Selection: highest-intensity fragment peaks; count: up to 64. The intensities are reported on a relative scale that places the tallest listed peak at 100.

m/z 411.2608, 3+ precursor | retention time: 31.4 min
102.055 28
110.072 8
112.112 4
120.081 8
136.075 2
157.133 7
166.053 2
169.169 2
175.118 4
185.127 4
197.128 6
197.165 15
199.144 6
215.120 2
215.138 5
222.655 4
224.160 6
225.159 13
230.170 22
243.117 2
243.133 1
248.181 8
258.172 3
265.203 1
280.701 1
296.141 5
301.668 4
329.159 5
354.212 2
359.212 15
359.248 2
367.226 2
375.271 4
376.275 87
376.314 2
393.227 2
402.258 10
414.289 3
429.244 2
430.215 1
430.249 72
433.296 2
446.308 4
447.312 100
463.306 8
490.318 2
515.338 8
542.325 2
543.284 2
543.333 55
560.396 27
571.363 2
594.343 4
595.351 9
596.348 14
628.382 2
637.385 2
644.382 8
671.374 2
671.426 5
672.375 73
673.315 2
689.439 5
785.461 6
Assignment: (tmt)-EAIELAK(tmt), probability 98%
Formula: C50[13C]8H100N10[15N]2O16; Calculated monoisotopic mass: 1230.7589 Da; Explained intensity: 76%; Species: Oceanidesulfovibrio marinus; Stretches of unproven order: none
Fragment matches: imm E (102.06); internal AI-CO (157.13); internal AI (185.13); internal IE-CO (215.14); y2(2+) (224.16); whole tag (230.17); internal IE (243.13); y3(2+) (280.70); b1 (359.21); y1-NH3 (359.25); y1 (376.28); a2 (402.26); b2 (430.25); y2 (447.31); a3 (515.34); b3 (543.33); y3 (560.40); a4 (644.38); y4-H2O (671.43); b4 (672.38); y4 (689.44); b5 (785.46)

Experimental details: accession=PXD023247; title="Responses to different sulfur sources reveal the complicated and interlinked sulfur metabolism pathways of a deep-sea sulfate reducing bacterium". Material from Oceanidesulfovibrio marinus was analysed. Recorded for this sample: run type: fraction series; strain: CS1; material: cells. The digesting enzyme was trypsin. Instrument = Q Exactive Plus; fragmentation = HCD.